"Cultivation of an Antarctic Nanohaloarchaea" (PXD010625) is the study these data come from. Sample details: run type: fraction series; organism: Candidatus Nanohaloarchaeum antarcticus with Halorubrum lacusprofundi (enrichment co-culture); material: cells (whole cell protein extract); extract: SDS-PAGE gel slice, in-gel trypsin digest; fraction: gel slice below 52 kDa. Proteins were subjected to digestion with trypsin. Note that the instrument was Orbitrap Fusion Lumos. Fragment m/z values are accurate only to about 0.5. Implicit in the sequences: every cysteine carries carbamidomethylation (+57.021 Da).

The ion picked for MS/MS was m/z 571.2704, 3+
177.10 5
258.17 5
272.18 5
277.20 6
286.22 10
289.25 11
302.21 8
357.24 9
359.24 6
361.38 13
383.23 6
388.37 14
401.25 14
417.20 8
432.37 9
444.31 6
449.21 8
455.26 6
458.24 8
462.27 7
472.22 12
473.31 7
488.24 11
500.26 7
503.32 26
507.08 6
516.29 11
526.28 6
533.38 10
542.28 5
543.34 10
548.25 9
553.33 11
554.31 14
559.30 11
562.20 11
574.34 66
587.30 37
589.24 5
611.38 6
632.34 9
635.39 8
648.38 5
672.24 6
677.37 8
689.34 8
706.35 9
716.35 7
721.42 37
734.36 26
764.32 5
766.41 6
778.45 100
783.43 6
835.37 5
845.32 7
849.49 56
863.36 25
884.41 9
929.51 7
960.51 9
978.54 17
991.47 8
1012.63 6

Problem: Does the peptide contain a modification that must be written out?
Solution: None.

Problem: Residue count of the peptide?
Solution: The peptide has 16 residues.

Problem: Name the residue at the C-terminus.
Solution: It is lysine (K).

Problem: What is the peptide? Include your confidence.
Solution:
#1 VWDDAFEAGFADVAAK [confident]

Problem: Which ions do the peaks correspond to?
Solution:
* 289.25 = y3 +AAK
* 388.37 = y4 +V
* 503.32 = y5 +D
* 574.34 = y6 +A
* 721.42 = y7 +F
* 361.38 = y7++
* 778.45 = y8 +G
* 849.49 = y9 +A
* 978.54 = y10 +E
* 286.22 = b2 +VW
* 401.25 = b3 +D
* 516.29 = b4 +D
* 587.30 = b5 +A
* 734.36 = b6 +F
* 863.36 = b7 +E
* 432.37 = b7++
* 991.47 = b9 +AG
* 783.43 = b15++
* 272.18 = y3-NH3
* 960.51 = y10-H2O
* 554.31 = y11-H2O++
* 383.23 = b3-H2O
* 716.35 = b6-H2O
* 845.32 = b7-H2O
* 258.17 = a2
* 488.24 = a4
* 559.30 = a5
* 706.35 = a6
* 835.37 = a7